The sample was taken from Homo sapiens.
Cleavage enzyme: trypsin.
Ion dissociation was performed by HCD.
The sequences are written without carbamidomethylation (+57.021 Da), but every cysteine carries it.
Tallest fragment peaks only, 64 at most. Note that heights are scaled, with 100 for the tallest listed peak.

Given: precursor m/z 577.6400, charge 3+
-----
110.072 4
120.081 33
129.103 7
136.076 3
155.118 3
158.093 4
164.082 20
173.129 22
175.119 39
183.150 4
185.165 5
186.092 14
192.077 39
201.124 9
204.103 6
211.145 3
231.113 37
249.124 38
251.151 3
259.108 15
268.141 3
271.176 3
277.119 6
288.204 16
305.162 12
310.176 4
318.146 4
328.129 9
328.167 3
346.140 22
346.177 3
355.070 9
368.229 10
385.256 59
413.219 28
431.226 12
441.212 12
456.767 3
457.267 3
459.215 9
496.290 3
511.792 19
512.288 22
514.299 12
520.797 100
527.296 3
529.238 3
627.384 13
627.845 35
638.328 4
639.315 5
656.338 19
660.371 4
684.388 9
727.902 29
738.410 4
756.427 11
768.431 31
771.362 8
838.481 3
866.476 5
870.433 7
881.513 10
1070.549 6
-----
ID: EFSLVDQRELEPLR (confident)
Modifications: none; Formula: C76H123N21O25; Calculated monoisotopic mass: 1729.8999 Da; Precursor error: -1.0 ppm; Intensity explained: 61%; Backbone bonds with an ion: 11 of 13; Protein match: MOB kinase activator 3C (MOB3C, Q70IA8); Position in protein: 195-208; Organism: Homo sapiens; Observed mass: 1729.898 Da
Peak identities:
Imm-F 120.081
y1-NH3 158.093
internal-SL-CO 173.129
y1 175.119
internal-PL-CO 183.150
internal-SL 201.124
internal-PL 211.145
a2 249.124
b2-H2O 259.108
y2-NH3 271.176
b2 277.119
y2 288.204
b3-H2O 346.140
y3-NH3 368.229
y3 385.256
y7++ 456.767
y7++ M+1 457.267
y4-H2O 496.290
y8-H2O++ 511.792
y8-NH3++ 512.288
y4 514.299
y8++ 520.797
internal-QREL 527.296
internal-DQRE 529.238
y5 627.384
y10++ 627.845
y11++ 684.388
y12++ 727.902
y6-H2O 738.410
y6 756.427